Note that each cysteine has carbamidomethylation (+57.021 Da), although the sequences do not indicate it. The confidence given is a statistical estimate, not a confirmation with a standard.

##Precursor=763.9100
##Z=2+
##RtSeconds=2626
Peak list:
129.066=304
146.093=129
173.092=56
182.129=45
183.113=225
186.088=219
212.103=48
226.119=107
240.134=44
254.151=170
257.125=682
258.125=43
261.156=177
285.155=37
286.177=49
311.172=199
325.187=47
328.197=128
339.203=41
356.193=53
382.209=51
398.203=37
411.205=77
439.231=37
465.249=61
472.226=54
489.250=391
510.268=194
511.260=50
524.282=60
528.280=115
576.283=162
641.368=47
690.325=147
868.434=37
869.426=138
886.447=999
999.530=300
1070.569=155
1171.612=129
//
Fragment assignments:
y8	886.447
b3	257.125
y4	489.250
b2	129.066
y9	999.530
int GQ	186.088
int PVN	311.172
b6-H2O	510.268
y2	261.156
y5	576.283
y10	1070.569
y6	690.325
y8-NH3	869.426
y11	1171.612
a4	328.197
b6	528.280
int TA	173.092
y4-NH3	472.226
b4	356.193
int TAL	286.177
b7	641.368
int PVNS	398.203
int GQV	285.155
b5-H2O	439.231
y8-H2O	868.434
What it could be: {"AGQVTALPVNSPMNK": "90%"}
Mods: none | Formula: C65H111N19O21S | Calculated mass: 1525.7923 Da | Precursor error: +8.6 ppm | Bonds covered: 10 of 14 | Protein: Chromogranin-A (CHGA, P10645) | Taxon: Homo sapiens

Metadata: Source species: Homo sapiens. The fragments were produced by HCD.